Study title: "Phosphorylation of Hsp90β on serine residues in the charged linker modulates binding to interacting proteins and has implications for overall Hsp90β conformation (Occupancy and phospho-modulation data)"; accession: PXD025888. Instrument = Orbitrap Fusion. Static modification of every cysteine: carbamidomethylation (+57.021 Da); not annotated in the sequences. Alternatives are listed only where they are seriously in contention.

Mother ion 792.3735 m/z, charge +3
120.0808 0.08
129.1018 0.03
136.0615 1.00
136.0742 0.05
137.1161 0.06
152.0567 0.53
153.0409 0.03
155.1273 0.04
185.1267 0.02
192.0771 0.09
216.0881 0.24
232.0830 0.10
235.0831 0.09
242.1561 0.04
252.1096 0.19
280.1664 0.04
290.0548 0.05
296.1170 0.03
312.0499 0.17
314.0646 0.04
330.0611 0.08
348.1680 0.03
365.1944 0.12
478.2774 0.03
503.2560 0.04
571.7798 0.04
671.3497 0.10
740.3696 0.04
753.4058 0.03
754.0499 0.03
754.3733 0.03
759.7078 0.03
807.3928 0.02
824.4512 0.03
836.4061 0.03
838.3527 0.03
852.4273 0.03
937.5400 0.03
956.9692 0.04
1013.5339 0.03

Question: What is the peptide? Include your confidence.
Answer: NHLLQFALES[+79.9663]PAK[+8.0142]S[+79.9663]PASSSSK[+8.0142] - confident

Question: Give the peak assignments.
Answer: 252.1096 -> b2 | 365.1944 -> b3 | 671.3497 -> y7 | 235.0831 -> b2-NH3 | 120.0808 -> Imm-F | 137.1161 -> y1-H2O | 571.7798 -> y11++ | 740.3696 -> y8-H3PO4 | 503.2560 -> y5 | 956.9692 -> y18-H3PO4++ | 155.1273 -> y1 | 242.1561 -> y2 | 478.2774 -> b4 | 759.7078 -> precursor-H3PO4+++ | 838.3527 -> y8 | 753.4058 -> b6 | 348.1680 -> b3-NH3 | 937.5400 -> b8 | 852.4273 -> b15-H3PO4++ | 1013.5339 -> y19-H3PO4++ | 824.4512 -> b7 | 836.4061 -> y16-H3PO4++

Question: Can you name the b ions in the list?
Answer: b2, b3, b4, b6, b7 and b8.

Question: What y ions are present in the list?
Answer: y1, y2, y5, y7, y8 and y11.